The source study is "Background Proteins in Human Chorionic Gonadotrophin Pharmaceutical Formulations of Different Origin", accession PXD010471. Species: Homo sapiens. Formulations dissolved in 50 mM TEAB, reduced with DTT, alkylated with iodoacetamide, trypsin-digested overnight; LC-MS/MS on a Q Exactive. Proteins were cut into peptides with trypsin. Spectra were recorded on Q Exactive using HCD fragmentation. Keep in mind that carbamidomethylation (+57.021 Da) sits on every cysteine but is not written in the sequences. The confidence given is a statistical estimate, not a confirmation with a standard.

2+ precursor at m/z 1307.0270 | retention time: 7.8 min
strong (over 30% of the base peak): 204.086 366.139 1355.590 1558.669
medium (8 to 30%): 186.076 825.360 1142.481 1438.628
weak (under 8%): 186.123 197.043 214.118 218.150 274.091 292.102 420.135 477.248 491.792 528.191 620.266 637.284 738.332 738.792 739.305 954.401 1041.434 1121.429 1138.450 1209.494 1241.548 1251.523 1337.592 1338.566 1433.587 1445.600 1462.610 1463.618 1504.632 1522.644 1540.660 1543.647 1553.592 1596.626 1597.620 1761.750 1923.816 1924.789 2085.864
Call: NVTSESTCCVAK, glycosylated (about 1257 Da of glycan, composition uncertain) (0.90)
Annotation: 186.076 is HexNAc-H2O, 186.123 is a2, 204.086 is HexNAc, 214.118 is b2, 218.150 is y2, 366.139 is HexHexNAc, 420.135 is int. CCV, 477.248 is y4, 528.191 is Hex2HexNAc, 637.284 is y5, 738.332 is y6, 825.360 is y7, 954.401 is y8, 1041.434 is y9, 1121.429 is b10-NH3, 1138.450 is b10, 1142.481 is y10, 1209.494 is b11, 1241.548 is y11, 1355.590 is Y0, 1558.669 is Y1, 1761.750 is Y2, 1923.816 is Y3, 2085.864 is Y4